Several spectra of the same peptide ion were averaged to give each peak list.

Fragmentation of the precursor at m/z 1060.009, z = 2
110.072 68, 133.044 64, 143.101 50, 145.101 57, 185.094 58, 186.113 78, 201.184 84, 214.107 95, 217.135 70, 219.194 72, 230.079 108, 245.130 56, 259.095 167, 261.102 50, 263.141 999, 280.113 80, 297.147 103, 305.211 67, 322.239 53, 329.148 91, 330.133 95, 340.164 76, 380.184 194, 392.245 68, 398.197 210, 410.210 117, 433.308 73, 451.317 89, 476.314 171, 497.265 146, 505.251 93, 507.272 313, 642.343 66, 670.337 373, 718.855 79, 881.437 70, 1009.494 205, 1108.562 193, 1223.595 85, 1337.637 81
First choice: (+304.21)-SDYPNQVN(+0.98)NVLC(+57.02)FPF
Conf.: 0.90
Could also be: (+304.21)-SDYPNQVNN(+0.98)VLC(+57.02)FPF 0.10
Modifications: an iTRAQ 8-plex tag on the N-terminus, deamidation on N8 and carbamidomethylation on C12 | Elemental formula: C89[13C]7H139N22[15N]O29S | Theoretical neutral mass: 2118.0035 Da | Matched intensity: 58% | Bond coverage: 10 of 14 | Protein's organism: Escherichia coli | Order not shown by the fragments: P4-N5, V10-C12, P14-F15
Assignments under the best match: 133.044 -> Imm-C(cam) | 230.079 -> internal N(+0.98)N | 245.130 -> y(2)-H2O | 263.141 -> y(2) | 305.211 -> whole tag | 329.148 -> internal VN(+0.98)N | 340.164 -> internal PNQ | 392.245 -> b(1) | 410.210 -> y(3) | 507.272 -> b(2) | 642.343 -> a(3) | 670.337 -> b(3) | 881.437 -> b(5) | 1009.494 -> b(6) | 1108.562 -> b(7) | 1223.595 -> b(8) | 1337.637 -> b(9)

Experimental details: The biological material was derived from Escherichia coli. The fragments were produced by HCD.